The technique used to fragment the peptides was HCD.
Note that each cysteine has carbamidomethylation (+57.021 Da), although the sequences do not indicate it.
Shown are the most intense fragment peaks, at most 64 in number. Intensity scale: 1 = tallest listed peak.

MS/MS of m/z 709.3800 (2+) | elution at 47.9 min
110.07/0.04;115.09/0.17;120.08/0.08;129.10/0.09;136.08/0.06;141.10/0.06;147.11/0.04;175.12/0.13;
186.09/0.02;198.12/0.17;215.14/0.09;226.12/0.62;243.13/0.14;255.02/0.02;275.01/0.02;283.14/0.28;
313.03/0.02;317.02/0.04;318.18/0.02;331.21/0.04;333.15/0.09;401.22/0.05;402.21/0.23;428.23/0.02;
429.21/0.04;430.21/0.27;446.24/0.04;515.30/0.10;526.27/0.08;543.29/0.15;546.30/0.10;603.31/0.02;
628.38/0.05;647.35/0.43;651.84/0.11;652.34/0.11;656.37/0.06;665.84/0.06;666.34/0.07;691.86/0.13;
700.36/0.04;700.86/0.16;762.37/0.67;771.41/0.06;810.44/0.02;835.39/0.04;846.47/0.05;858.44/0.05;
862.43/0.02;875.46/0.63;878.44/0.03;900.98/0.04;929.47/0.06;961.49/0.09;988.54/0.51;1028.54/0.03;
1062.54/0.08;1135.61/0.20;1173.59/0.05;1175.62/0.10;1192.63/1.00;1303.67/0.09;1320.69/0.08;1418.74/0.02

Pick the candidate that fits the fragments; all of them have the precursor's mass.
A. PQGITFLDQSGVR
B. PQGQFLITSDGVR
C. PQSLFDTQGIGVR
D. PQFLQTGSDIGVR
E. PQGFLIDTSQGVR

The peptide is PQGFLIDTSQGVR (E).

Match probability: 90%
Annotated peaks: y(11) 1192.63; y(7) 762.37; y(8) 875.46; b(2) 226.12; y(9) 988.54; y(6) 647.35; b(3) 283.14; b(4) 430.21; a(4) 402.21; y(10) 1135.61; a(2) 198.12; parent-NH3++ 700.86; b(5) 543.29; y(1) 175.12; y(12)-H2O++ isotope 652.34; y(12)-H2O++ 651.84; y(5) 546.30; a(5) 515.30; y(12)-NH3 1303.67; internal QGF 333.15; b(5)-NH3 526.27; y(12) 1320.69; imm(F) 120.08; b(7) 771.41; b(6) 656.37; a(6) 628.38; parent-H2O++ 700.36; y(3) 331.21; internal QGFL 446.24; internal QG 186.09; internal GFL 318.18